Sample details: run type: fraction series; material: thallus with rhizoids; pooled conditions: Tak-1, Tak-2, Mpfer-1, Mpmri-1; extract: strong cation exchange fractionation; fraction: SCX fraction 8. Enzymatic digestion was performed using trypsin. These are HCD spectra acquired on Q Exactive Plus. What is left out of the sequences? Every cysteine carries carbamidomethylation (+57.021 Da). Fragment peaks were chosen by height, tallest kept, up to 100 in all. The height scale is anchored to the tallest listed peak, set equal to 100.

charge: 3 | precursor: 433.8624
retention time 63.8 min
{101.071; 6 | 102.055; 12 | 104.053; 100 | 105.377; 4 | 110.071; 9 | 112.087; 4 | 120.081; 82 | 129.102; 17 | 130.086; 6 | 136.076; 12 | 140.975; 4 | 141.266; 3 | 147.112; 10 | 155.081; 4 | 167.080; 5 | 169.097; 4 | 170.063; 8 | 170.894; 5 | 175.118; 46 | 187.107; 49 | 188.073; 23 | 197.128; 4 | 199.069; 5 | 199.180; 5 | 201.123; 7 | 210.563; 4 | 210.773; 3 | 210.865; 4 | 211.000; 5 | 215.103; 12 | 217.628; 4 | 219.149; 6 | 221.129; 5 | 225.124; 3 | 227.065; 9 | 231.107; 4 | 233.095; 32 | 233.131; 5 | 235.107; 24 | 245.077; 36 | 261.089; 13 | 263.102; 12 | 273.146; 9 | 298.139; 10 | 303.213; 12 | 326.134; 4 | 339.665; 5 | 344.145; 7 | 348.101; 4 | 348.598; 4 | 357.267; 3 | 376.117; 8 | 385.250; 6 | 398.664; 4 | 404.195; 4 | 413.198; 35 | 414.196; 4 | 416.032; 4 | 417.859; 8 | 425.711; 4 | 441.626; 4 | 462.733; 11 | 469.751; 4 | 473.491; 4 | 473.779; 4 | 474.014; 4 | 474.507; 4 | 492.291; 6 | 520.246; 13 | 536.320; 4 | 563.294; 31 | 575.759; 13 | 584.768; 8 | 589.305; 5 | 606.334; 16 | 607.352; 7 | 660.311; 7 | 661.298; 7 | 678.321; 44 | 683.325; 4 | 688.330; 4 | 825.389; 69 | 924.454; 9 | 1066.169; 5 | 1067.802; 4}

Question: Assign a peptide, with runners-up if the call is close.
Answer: MEDVFDEMKR - 99%

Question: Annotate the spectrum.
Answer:
* 102.055 = imm E
* 104.053 = imm M
* 112.087 = imm R-NH3
* 120.081 = imm F
* 175.118 = y1+
* 187.107 = int(DV-CO)
* 215.103 = int(DV)
* 217.628 = y3++
* 227.065 = int(ED-H2O)
* 233.095 = a2+
* 235.107 = int(FD-CO)
* 245.077 = int(ED)
* 261.089 = b2+
* 263.102 = int(FD)
* 273.146 = y4-H2O++
* 303.213 = y2+
* 326.134 = int(EDV-H2O)
* 339.665 = y5++
* 344.145 = int(EDV)
* 376.117 = b3+
* 404.195 = y6-H2O++
* 413.198 = y6++
* 462.733 = y7++
* 520.246 = y8++
* 563.294 = y4+
* 575.759 = y9-H2O++
* 584.768 = y9++
* 660.311 = y5-H2O+
* 661.298 = y5-NH3+
* 678.321 = y5+
* 825.389 = y6+
* 924.454 = y7+

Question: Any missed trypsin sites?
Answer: No cut occurred after K9, so the count is 1.